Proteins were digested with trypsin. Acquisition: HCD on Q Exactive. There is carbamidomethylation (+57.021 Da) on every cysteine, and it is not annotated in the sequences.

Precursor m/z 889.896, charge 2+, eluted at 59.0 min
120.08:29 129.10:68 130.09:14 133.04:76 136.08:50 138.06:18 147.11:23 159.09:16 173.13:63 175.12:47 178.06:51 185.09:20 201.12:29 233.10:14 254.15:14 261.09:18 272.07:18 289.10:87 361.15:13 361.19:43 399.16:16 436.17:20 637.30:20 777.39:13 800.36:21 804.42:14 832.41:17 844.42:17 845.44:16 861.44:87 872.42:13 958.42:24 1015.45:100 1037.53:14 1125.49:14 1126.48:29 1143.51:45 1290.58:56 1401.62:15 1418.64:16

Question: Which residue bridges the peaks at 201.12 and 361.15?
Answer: The separation is 160.03, consistent with cysteine (C) with carbamidomethylation at residue mass 160.03.

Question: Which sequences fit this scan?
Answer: SICQFQGGTYFEGER
Assignment confidence: firm

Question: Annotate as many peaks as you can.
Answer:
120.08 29 imm(F)
129.10 68 ?
130.09 14 ?
133.04 76 imm(C(cam))
136.08 50 imm(Y)
138.06 18 ?
147.11 23 ?
159.09 16 ?
173.13 63 a2+
175.12 47 y1+
178.06 51 ?
185.09 20 ?
201.12 29 b2+
233.10 14 ?
254.15 14 ?
261.09 18 ?
272.07 18 ?
289.10 87 internal CQ
361.15 13 b3+
361.19 43 y3+
399.16 16 ?
436.17 20 internal CQF
637.30 20 y5+
777.39 13 ?
800.36 21 y6+
804.42 14 ?
832.41 17 ?
844.42 17 ?
845.44 16 ?
861.44 87 ?
872.42 13 ?
958.42 24 y8+
1015.45 100 y9+
1037.53 14 ?
1125.49 14 y10-H2O+
1126.48 29 y10-NH3+
1143.51 45 y10+
1290.58 56 y11+
1401.62 15 y12-NH3+
1418.64 16 y12+